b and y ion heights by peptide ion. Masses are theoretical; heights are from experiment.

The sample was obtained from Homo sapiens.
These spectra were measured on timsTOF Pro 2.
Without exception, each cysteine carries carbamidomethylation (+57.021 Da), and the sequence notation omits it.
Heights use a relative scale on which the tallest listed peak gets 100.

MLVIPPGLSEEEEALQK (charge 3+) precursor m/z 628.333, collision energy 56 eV
245.1318 100 b2
344.2002 48 b3
388.2554 67 y3
459.2926 51 y4
588.3351 42 y5
708.4113 75 b7
713.8566 53 y13^2
717.3777 40 y6
846.4203 58 y7
975.4630 25 y8
1062.4950 72 y9
1232.6005 30 y11

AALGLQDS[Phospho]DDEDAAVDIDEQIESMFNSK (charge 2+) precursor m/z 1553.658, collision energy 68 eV
313.1870 70 b4
348.1877 100 y3
426.2711 54 b5
495.2562 61 y4
626.2966 70 y5
713.3287 58 y6
842.3713 36 y7
955.4553 54 y8
1083.5139 51 y9
1195.4514 72 b11
1212.5565 53 y10
1310.4784 12 b12
1327.5835 72 y11
1440.6675 76 y12
1555.6945 55 y13
1654.7628 36 y14
1725.8000 77 y15

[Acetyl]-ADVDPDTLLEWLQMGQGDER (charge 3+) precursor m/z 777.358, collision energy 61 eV
304.1616 58 y2
443.1772 100 b4
661.2900 98 y6
920.3890 10 y8
1219.5525 17 y10
1348.5950 57 y11

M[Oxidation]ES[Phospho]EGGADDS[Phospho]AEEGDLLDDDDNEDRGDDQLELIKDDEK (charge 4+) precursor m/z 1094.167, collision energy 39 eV
147.1128 83 y1
276.1554 79 y2
277.0853 25 b2
391.1823 100 y3
506.2093 90 y4
573.1262 49 b4
634.3043 86 y5
673.3459 56 y11^2
687.1691 44 b6
747.3883 54 y6
758.2062 58 b7
837.4207 70 y14^2
860.4724 64 y7
873.2332 50 b8
894.9341 70 y15^2
959.4554 93 y16^2
988.2601 58 b9
989.5150 55 y8
1016.4769 78 y17^2
1073.9904 80 y18^2
1102.5990 20 y9
1131.5039 25 y19^2
1189.0173 57 y20^2
1230.6576 44 y10
1246.5308 62 y21^2
1303.0729 85 y22^2
1345.6846 41 y11
1355.3383 34 b12
1359.6149 61 y23^2
1417.1283 76 y24^2
1445.6390 69 y25^2
1510.1604 36 y26^2
1541.4022 47 b14
1574.6816 32 y27^2
1610.2002 29 y28^2
1656.4292 29 b15
1882.5973 76 b17

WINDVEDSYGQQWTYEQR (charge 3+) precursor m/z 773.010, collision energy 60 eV
175.1190 52 y1
298.1454 38 y4^2
300.1707 66 b2
303.1775 62 y2
348.6692 37 y5^2
414.2136 24 b3
432.2201 100 y3
529.2405 19 b4
595.2834 94 y4
628.3090 25 b5
679.8098 9 y10^2
696.3311 95 y5
757.3515 30 b6
872.3785 41 b7
882.4105 63 y6
959.4105 21 b8
1010.4690 49 y7
1122.4739 16 b9
1138.5276 23 y8
1179.4952 24 b10
1195.5491 28 y9
1307.5538 4 b11
1358.6124 15 y10
1445.6444 7 y11
1560.6714 13 y12

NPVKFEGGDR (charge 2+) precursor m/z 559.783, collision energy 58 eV
175.1190 21 y1
212.1030 34 b2
290.1459 31 y2
311.1714 32 b3
347.1674 33 y3
404.1888 65 y4
533.2314 24 y5
680.2998 100 y6
808.3948 86 y7
907.4632 24 y8
1004.5160 16 y9

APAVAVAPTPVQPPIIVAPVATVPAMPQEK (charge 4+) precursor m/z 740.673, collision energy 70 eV
169.0972 49 b2
240.1343 45 b3
276.1554 54 y2
339.2027 76 b4
400.7022 41 y7^2
404.2140 49 y3
410.2398 91 b5
501.2668 100 y4
509.3082 74 b6
580.3453 85 b7
632.3073 67 y5
703.3444 12 y6
778.4457 78 b9
800.3971 95 y7
832.4762 35 y16^2
899.4655 23 y8
1000.5132 29 y9
1071.5503 16 y10
1102.6255 54 b12
1170.6188 18 y11
1267.6715 11 y12
1338.7086 29 y13
1437.7770 18 y14

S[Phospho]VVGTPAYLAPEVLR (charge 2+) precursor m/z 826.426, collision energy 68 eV
387.2714 72 y3
516.3140 56 y4
524.2116 36 b5
613.3668 54 y5
684.4039 100 y6
797.4880 34 y7
960.5513 90 y8
1031.5884 52 y9
1039.4860 38 b10
1128.6411 86 y10
1229.6888 27 y11
1286.7103 51 y12
1385.7787 32 y13

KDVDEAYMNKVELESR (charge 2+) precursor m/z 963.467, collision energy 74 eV
244.1292 45 b2
262.1510 100 y2
343.1976 34 b3
391.1936 62 y3
458.2245 41 b4
504.2776 49 y4
587.2672 31 b5
633.3203 70 y5
658.3043 51 b6
732.3887 70 y6
821.3676 38 b7
860.4836 30 y7
952.4081 36 b8
974.5266 26 y8
1066.4509 17 b9
1105.5670 56 y9
1194.5459 7 b10
1268.6304 50 y10
1293.6144 33 b11
1339.6675 30 y11
1422.6570 24 b12
1468.7101 7 y12
1535.7410 7 b13
1583.7369 34 y13
1664.7836 40 b14
1682.8054 25 y14
1751.8157 27 b15
1797.8324 19 y15

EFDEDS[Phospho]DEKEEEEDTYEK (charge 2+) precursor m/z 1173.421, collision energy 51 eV
147.1128 100 y1
392.1452 44 b3
439.2187 67 y3
540.2664 63 y4
636.2148 37 b5
655.2933 100 y5
784.3359 53 y6
913.3785 46 y7
1042.4211 35 y8
1428.6013 31 y11
1543.6282 58 y12

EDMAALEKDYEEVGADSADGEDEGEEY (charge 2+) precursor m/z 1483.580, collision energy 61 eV
182.0812 60 y1
376.1173 18 b3
447.1544 8 b4
497.1878 46 y4
518.1915 26 b5
626.2304 51 y5
631.2756 27 b6
741.2574 78 y6
760.3182 70 b7
888.4131 100 b8
927.3214 36 y8
1003.4401 63 b9
1042.3484 16 y9
1113.3855 46 y10
1166.5034 41 b10
1200.4175 48 y11
1295.5460 25 b11
1424.5886 44 b12
1443.5031 18 y14
1523.6570 42 b13
1542.5714 29 y15
1580.6785 38 b14
1651.7156 59 b15
1766.7426 44 b16
1853.7745 39 b17
1924.8116 19 b18
1963.7200 49 y18

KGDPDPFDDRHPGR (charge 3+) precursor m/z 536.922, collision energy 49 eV
301.1506 50 b3
329.1932 100 y3
466.2521 62 y4
548.7678 85 y9^2
737.3801 75 y6
1096.5283 49 y9

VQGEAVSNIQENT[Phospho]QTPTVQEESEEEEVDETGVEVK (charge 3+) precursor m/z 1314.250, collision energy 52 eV
147.1128 100 y1
228.1343 27 b2
246.1812 45 y2
285.1557 25 b3
375.2238 14 y3
381.2056 17 y7^2
414.1983 14 b4
474.2922 15 y4
485.2354 26 b5
531.3137 51 y5
584.3038 39 b6
632.3614 47 y6
671.3359 23 b7
746.3385 14 y13^2
761.4039 36 y7
785.3788 17 b8
854.3758 13 y15^2
876.4309 64 y8
898.4629 25 b9
975.4993 38 y9
1026.5215 10 b10
1104.5419 43 y10
1131.5109 9 y20^2
1155.5641 3 b11
1233.5845 23 y11
1269.6069 8 b12
1336.5709 26 y23^2
1362.6271 12 y12
1491.6697 21 y13
1578.6796 3 b14
1836.7869 7 y16

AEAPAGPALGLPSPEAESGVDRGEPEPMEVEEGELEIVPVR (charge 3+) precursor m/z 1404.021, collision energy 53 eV
272.1241 60 b3
497.2354 34 b6
665.3253 86 b8
778.4094 52 b9
835.4308 51 b10
863.4400 72 y15^2
948.5149 43 b11
1011.5833 31 y9
1140.6259 10 y10
1147.5703 77 y20^2
1368.7369 40 y12
1429.7322 82 b16
1497.7795 48 y13
1539.7323 86 y28^2
1583.2483 51 y29^2
1631.7747 30 y30^2
1688.3167 33 y31^2
1716.8274 52 y32^2
1725.8728 31 y15
1857.4144 100 y35^2
1885.9250 48 y36^2
1916.9236 48 b21
1921.4436 24 y37^2
1951.9681 34 y17
1969.9701 69 y38^2